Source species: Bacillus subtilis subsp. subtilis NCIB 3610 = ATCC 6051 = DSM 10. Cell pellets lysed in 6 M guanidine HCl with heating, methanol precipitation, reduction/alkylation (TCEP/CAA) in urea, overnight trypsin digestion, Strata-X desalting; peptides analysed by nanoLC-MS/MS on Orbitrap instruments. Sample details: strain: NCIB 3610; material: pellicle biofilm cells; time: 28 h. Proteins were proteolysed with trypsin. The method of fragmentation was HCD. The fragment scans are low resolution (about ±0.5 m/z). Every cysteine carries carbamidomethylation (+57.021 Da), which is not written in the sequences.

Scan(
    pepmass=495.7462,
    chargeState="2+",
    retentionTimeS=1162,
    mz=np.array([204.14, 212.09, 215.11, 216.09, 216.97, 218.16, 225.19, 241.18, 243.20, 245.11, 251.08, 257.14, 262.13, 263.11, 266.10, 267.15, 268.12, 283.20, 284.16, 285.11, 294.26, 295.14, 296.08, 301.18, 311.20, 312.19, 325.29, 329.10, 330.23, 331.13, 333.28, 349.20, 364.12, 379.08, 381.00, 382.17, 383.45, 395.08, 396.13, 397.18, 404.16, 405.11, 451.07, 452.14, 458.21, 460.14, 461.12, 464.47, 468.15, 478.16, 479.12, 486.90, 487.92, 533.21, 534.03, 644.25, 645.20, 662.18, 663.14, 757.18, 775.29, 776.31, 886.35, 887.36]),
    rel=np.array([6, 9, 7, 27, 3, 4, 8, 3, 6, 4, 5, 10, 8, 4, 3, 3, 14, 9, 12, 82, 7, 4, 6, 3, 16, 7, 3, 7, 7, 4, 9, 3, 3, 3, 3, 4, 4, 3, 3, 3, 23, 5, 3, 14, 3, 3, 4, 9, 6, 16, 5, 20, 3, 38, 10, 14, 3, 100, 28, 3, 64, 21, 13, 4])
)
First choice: NTIEEAASR [99%]
Modified residues: none
Elemental formula: C39H67N13O17
Share of listed intensity explained: 54%
Bond coverage: 6 of 8
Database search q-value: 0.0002
Organism: Bacillus subtilis
Fragment assignments: y2 = 262.13; y3 = 333.28; y4 = 404.16; y5 = 533.21; y6 = 662.18; y7 = 775.29; b2 = 216.09; b3 = 329.10; b4 = 458.21; y2-NH3 = 245.11; y6-H2O = 644.25; b3-H2O = 311.20; a3 = 301.18; precursor-H2O^2 = 486.90; y4+i = 405.11; y5+i = 534.03; y6+i = 663.14; y7+i = 776.31